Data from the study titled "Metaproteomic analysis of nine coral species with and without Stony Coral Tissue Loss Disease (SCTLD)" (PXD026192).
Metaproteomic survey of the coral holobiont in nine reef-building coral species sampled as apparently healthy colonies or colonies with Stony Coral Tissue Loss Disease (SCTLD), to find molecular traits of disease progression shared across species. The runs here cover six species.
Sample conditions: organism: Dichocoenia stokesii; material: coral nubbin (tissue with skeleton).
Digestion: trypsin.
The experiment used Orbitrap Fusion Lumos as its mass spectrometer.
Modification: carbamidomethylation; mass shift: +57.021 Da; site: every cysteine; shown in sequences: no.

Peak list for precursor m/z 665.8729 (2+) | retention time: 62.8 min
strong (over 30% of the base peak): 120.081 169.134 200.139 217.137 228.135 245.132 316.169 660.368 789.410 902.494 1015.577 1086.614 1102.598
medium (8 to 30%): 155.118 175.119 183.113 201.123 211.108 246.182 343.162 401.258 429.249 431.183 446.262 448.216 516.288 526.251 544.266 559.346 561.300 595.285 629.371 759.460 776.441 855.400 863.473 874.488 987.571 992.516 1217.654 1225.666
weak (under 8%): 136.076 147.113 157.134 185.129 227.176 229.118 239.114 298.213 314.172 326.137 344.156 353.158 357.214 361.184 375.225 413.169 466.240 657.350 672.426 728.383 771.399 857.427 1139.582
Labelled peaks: {"157.134": "internal AL-28", "175.119": "y1", "183.113": "internal IS-18", "185.129": "internal AL", "201.123": "internal IS", "211.108": "internal EV-18", "217.137": "a2", "227.176": "internal LL", "229.118": "internal EV", "245.132": "b2", "298.213": "internal ALL", "316.169": "b3", "344.156": "y3-17", "357.214": "internal VISG", "361.184": "y3", "401.258": "a4", "429.249": "b4", "448.216": "y4", "561.300": "y5", "660.368": "y6", "771.399": "y7-18", "789.410": "y7", "902.494": "y8", "1015.577": "y9", "1086.614": "y10", "1217.654": "y11"}
Sequences that fit:
1. LMALLEVISGER (near certain, 99%)
Modified residues: none | Chemical formula: C58H103N15O18S | Calculated monoisotopic mass: 1329.7326 Da | Cleavages seen: 10 of 11 | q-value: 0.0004 | Precursor neutral mass: 1329.731 Da | Stretches of unproven order: G10-E11
Likely also present: NLDLDSIIAEVK, charge 2, m/z 665.37; its peaks: y1 147.113, b2 228.135, y2 246.182, b3 343.162, y3 375.225, y4 446.262, y5 559.346, y6 672.426, y7 759.460, y8 874.488, y9 987.571, y10 1102.598